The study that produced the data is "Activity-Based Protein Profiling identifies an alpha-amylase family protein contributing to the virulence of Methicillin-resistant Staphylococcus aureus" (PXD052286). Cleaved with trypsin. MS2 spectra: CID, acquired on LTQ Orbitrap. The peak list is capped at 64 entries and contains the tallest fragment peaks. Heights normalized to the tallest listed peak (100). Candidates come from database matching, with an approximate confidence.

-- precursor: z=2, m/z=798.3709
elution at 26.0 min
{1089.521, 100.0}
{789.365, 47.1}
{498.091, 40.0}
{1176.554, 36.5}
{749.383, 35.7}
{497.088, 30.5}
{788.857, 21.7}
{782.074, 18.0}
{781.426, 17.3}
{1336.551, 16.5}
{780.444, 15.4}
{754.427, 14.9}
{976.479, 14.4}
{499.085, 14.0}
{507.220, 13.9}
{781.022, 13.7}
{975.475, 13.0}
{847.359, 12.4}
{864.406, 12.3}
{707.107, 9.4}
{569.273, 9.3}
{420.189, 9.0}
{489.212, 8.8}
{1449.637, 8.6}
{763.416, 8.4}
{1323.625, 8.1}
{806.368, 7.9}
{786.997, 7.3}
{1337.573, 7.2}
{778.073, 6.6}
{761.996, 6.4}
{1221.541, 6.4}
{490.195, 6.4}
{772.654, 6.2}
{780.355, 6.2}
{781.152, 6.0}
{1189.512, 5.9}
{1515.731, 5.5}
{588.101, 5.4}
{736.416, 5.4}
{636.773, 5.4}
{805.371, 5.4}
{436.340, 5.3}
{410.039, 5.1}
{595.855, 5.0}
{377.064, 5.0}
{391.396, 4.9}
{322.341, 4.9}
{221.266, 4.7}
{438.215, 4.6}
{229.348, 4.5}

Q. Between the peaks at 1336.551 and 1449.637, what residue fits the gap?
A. Measured gap 113.086 versus residue mass 113.084: a match to leucine or isoleucine (L/I).

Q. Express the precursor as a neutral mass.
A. The m/z less the proton mass (1.00728), all multiplied by 2, is 1594.727 Da.

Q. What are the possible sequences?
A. GTNFSPQDPNYDIK
Probability correct: 99%

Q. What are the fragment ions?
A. y6 749.383, y7 864.406, y9 1089.521, y10 1176.554, y11 1323.625, b4 420.189, b5 507.220, b8 847.359, b12 1336.551, b13 1449.637, b5-H2O 489.212, b5-NH3 490.195, p-H2O 2+ 789.365

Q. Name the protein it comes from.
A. Anaerobic (Class III) ribonucleotide reductase large subunit chain (nrdD, Q93S19), residues 243 to 256; it is shared, with other genes numbering 3.

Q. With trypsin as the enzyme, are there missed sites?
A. The peptide contains none.

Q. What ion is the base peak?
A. The m/z 1089.521 peak is y9, meaning the last 9 residues (PQDPNYDIK), charge 1+.